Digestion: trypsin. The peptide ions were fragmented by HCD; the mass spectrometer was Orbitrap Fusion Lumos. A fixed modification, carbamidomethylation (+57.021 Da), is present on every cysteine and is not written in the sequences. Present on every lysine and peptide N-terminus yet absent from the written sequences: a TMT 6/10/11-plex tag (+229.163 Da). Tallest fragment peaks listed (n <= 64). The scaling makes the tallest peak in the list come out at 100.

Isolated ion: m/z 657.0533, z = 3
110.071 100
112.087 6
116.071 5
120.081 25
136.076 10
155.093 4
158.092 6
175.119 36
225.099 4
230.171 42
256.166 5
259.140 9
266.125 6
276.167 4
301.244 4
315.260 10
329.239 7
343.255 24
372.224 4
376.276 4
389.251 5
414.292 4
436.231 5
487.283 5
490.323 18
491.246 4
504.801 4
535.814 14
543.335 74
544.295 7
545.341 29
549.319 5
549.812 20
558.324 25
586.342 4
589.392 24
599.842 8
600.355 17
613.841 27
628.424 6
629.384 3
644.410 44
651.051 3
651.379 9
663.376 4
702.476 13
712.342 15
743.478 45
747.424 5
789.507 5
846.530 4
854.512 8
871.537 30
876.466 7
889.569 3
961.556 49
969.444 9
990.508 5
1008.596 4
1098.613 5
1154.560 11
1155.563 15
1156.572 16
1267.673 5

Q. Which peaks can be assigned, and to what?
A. y(1) +R (175.119) | y(2) +T (276.167) | y(3) +I (389.251) | y(5) +GV (545.341) | y(6) +V (644.410) | y(7) +V (743.478) | y(8) +Q (871.537) | y(9) +H (1008.596) | y(9)(2+) (504.801) | y(12) +SGD (1267.673) | b(1) +L (343.255) | b(2) +F (490.323) | b(3) +V (589.392) | b(4) +L (702.476) | b(5) +S (789.507) | b(6) +G (846.530) | b(7) +D (961.556) | b(8) +H (1098.613) | b(8)(2+) (549.812) | b(9)(2+) +Q (613.841) | b(10)(2+) +V (663.376) | y(1)-NH3 (158.092) | y(2)-NH3 (259.140) | y(3)-NH3 (372.224) | y(8)-NH3 (854.512) | a(1) (315.260) | precursor-H2O(3+) (651.051) | precursor-NH3(3+) (651.379) | VVG internal (256.166) | HQ internal (266.125) | immonium H (110.071) | immonium R-NH3 (112.087) | immonium F (120.081) | tag ion (230.171)

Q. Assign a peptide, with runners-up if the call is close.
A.
1) LFVLSGDHQVVGVITR (99%)

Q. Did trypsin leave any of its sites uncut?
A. No missed sites.

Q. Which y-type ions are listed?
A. y1, y2, y3, y5, y6, y7, y8, y9 and y12.

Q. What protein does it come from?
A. CBS (SEM0025, Q8GJL5), residues 128 to 143.

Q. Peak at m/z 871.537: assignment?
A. m/z 871.537 corresponds to y(8), i.e. the last 8 residues (QVVGVITR), charge 1+.